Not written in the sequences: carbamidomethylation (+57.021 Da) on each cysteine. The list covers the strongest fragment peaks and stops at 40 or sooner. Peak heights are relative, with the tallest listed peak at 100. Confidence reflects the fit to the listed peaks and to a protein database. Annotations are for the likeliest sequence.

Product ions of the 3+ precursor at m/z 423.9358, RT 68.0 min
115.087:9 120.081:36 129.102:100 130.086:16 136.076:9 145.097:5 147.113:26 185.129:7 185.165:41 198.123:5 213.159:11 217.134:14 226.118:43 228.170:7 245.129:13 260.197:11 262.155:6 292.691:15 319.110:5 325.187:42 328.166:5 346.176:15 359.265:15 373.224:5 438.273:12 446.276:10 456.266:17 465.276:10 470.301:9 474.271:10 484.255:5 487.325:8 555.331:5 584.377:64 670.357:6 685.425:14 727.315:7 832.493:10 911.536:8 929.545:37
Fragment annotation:
y1 +K	147.113
y2 +L	260.197
y3 +V	359.265
y4 +Q	487.325
y5 +P	584.377
y5 2+	292.691
y6 +T	685.425
y7 +F	832.493
y8 +P	929.545
y8 2+	465.276
b2 +IV	213.159
b8	911.536
y1-H2O	129.102
y1-NH3	130.086
y4-NH3	470.301
a2	185.165
int PQ-CO	198.123
int PF-CO	217.134
int PQ	226.118
int VK	228.170
int PF	245.129
int PQV	325.187
int PFT-H2O	328.166
int PFT	346.176
int KPF	373.224
int PQVL	438.273
int KPFT	474.271
int PFTPQV	670.357
imm. F	120.081
Matches:
- IVKPFTPQVLK	0.99
Modified residues: none
Molecular formula: C62H104N14O14
Monoisotopic mass: 1268.7856 Da
Precursor error: -0.1 ppm
Explained intensity: 88%
Bonds covered: 9 of 10
Source protein: Chemotaxis protein CheY (cheY, A0AAI8MKZ0)
Location: 103-113
Protein's organism: Helicobacter cinaedi
Observed mass: 1268.786 Da
Termini: one end was not made by the enzyme

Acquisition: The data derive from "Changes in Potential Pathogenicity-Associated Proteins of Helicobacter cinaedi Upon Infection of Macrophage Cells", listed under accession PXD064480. The biological source of the sample is Helicobacter cinaedi CCUG 18818 = ATCC BAA-847. The sample: strain: ATCC BAA-847. Cleaved with trypsin. Measurements were performed with Q Exactive HF as the instrument.